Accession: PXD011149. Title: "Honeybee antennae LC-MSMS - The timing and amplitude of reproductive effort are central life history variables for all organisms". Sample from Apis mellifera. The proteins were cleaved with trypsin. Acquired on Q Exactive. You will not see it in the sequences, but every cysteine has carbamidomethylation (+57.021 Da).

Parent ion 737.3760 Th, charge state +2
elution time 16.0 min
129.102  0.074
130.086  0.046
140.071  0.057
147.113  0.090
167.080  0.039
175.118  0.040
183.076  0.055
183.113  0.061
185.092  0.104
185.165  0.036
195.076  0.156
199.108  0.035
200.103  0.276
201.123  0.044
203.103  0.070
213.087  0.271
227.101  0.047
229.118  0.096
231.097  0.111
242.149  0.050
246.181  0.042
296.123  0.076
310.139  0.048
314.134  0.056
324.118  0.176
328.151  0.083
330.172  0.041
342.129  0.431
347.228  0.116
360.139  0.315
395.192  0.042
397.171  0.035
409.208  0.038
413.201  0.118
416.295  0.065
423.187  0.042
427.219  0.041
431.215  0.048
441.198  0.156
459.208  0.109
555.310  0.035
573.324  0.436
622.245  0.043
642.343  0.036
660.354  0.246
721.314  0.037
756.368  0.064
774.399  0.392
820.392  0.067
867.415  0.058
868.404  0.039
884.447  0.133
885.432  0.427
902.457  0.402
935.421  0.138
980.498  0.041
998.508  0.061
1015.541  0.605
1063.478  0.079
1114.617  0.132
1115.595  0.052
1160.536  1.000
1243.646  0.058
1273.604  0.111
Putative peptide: ETEVIQNSPETVK
Confidence in the match: high
Calculated mass: 1472.7359 Da | Matched intensity: 66% | Backbone bonds with an ion: 10 of 12 | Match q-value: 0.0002 | Source protein: Glycerol-3-phosphate phosphatase (410071, A0A7M7R7R6) | Location: 35-47 | Observed mass: 1472.737 Da
Fragment annotation:
* 147.113 = y1
* 246.181 = y2
* 347.228 = y3
* 573.324 = y5
* 660.354 = y6
* 774.399 = y7
* 902.457 = y8
* 1015.541 = y9
* 1114.617 = y10
* 1243.646 = y11
* 231.097 = b2
* 360.139 = b3
* 459.208 = b4
* 129.102 = y1-H2O
* 130.086 = y1-NH3
* 555.310 = y5-H2O
* 642.343 = y6-H2O
* 884.447 = y8-H2O
* 885.432 = y8-NH3
* 998.508 = y9-NH3
* 213.087 = b2-H2O
* 342.129 = b3-H2O
* 441.198 = b4-H2O
* 203.103 = a2
* 431.215 = a4
* 167.080 = SP-H2O internal
* 183.113 = TV-H2O internal
* 185.092 = SP internal
* 199.108 = PE-CO internal
* 201.123 = TV internal
* 227.101 = PE internal
* 229.118 = EV internal
* 242.149 = IQ internal
* 296.123 = SPE-H2O internal
* 310.139 = PET-H2O internal
* 314.134 = SPE internal
* 328.151 = PET internal
* 427.219 = PETV internal